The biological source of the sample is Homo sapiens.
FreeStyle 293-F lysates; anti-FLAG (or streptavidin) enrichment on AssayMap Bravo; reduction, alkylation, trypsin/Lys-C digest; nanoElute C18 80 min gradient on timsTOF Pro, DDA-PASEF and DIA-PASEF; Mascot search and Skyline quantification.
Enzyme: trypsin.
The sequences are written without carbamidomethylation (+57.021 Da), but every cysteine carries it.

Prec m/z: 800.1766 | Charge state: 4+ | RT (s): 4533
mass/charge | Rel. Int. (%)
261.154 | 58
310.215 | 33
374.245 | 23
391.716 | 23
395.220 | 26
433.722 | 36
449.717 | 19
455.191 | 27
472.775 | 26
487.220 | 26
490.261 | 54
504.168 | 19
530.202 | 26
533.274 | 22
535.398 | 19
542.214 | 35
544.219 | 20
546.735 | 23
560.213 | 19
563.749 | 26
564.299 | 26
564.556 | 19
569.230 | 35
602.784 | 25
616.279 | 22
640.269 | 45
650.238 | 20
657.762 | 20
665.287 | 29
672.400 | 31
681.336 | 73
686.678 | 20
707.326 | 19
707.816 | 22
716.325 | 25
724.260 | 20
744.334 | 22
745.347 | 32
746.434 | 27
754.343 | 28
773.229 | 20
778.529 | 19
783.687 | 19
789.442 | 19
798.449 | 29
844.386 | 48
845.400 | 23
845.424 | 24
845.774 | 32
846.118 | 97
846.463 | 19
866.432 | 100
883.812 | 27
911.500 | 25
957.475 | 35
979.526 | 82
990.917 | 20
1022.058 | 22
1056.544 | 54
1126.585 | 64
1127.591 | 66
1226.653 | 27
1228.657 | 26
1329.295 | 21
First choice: unidentified
Measured neutral mass: 3196.677 Da